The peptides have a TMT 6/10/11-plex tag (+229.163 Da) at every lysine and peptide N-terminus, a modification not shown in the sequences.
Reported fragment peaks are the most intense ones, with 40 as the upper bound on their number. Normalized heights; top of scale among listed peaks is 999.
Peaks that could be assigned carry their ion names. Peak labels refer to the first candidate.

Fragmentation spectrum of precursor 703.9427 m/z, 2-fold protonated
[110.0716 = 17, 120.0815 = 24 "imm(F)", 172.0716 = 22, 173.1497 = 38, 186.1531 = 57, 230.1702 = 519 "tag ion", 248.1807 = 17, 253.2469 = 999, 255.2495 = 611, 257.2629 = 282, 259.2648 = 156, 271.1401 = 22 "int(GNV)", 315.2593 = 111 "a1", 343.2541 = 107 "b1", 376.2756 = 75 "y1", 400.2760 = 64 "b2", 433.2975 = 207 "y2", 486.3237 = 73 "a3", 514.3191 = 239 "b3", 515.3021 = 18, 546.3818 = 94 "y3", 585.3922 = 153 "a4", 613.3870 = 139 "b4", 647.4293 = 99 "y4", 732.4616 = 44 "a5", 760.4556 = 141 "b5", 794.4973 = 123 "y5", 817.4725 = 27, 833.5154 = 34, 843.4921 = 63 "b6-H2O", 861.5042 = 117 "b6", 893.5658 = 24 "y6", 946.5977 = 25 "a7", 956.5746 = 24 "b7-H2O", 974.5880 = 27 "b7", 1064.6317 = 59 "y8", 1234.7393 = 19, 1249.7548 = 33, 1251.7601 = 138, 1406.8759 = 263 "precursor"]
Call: LGNVFTIGK (0.99)
Modified residues: only the fixed ones | Chemical formula: C60[13C]8H113N13[15N]2O16 | Intensity explained: 53% | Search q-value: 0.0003 | Observed mass: 1405.871 Da | Stretches of unproven order: none

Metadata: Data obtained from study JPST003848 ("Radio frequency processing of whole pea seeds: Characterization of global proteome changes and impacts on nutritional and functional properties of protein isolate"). Derived from Lathyrus oleraceus subsp. oleraceus. Recorded for this sample: material: seed protein isolate. Proteins were subjected to digestion with trypsin. Spectra were acquired on Q Exactive.